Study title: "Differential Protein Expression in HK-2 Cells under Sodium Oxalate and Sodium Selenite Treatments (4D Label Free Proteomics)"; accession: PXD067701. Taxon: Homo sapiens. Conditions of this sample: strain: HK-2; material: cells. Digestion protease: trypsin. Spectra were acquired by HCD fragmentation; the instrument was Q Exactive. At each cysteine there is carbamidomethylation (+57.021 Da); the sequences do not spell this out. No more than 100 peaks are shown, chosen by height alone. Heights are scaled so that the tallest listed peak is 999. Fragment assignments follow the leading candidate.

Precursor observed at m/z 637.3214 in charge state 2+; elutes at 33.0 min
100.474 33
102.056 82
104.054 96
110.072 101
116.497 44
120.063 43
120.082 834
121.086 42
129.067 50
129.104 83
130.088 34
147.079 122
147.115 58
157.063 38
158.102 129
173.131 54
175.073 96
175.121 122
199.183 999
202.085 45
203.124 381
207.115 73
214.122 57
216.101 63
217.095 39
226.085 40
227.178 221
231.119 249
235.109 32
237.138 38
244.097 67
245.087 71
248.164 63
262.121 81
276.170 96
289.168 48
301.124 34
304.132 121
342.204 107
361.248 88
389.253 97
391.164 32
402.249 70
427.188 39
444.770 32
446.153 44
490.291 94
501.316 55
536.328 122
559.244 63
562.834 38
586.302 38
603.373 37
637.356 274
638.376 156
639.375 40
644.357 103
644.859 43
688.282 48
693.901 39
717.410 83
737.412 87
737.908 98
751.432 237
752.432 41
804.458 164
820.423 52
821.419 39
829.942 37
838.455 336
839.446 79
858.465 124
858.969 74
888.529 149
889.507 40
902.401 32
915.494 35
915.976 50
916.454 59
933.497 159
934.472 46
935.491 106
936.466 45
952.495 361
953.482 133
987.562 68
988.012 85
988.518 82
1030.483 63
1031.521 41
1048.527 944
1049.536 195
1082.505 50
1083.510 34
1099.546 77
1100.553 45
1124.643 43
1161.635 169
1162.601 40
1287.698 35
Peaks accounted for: imm F at 120.08, imm F isotope at 121.09, a2 at 147.08, b2-H2O at 157.06, b2 at 175.07, y1 at 175.12, y2 at 276.17, b3-H2O at 304.13, y3 at 389.25, y4 at 536.33, y6 at 751.43, y6 isotope at 752.43, y7-H2O at 820.42, y7-H2O isotope at 821.42, y7 at 838.46, y8-H2O at 934.47, y8 at 952.50, b10-NH3 at 1082.51, b10-NH3 isotope at 1083.51, y9 at 1099.55, y9 isotope at 1100.55
Match: SSFNSNTFLTR
Est. probability: 99%
Next best: none in contention
Intensity explained: 27%
Bonds covered: 8 of 10
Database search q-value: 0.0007
Protein: Ran GTPase-activating protein 1 (RANGAP1, P46060)
Residues: 505-515
Precursor neutral mass: 1272.628 Da